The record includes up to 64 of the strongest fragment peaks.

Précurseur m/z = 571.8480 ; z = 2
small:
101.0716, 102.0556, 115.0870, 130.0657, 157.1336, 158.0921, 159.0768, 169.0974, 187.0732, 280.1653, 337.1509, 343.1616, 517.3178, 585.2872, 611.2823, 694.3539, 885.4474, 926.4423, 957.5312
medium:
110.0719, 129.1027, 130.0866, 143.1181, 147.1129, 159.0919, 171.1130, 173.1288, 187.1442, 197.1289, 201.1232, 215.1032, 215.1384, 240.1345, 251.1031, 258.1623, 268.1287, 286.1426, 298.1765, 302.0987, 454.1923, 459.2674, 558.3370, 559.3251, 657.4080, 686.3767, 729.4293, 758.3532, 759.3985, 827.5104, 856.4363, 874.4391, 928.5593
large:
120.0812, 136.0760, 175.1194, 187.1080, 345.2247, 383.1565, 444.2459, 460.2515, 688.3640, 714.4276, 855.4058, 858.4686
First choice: ITTIGVVGNLR, 0.99
PTMs: none; Elemental formula: C50H91N15O15; Calculated mass: 1141.6819 Da; Error: -0.4 ppm; Intensity explained: 21%; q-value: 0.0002
Fragment annotation: [(158.0921, "y1-NH3"), (175.1194, "y1"), (187.1442, "a2"), (197.1289, "b2-H2O"), (215.1384, "b2"), (298.1765, "b3-H2O"), (459.2674, "y4"), (558.3370, "y5"), (657.4080, "y6"), (714.4276, "y7"), (827.5104, "y8"), (928.5593, "y9")]

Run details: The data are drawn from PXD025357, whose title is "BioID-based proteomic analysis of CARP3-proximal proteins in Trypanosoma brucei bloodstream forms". Sample from Trypanosoma brucei. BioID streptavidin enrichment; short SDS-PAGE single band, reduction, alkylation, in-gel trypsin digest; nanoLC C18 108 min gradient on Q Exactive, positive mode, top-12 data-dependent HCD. Sample conditions: material: cells; time: bloodstream form. Digestion was done with trypsin. Instrument = Q Exactive. Processing: isotope clusters collapsed and converted to charge 1; other peaks left as measured.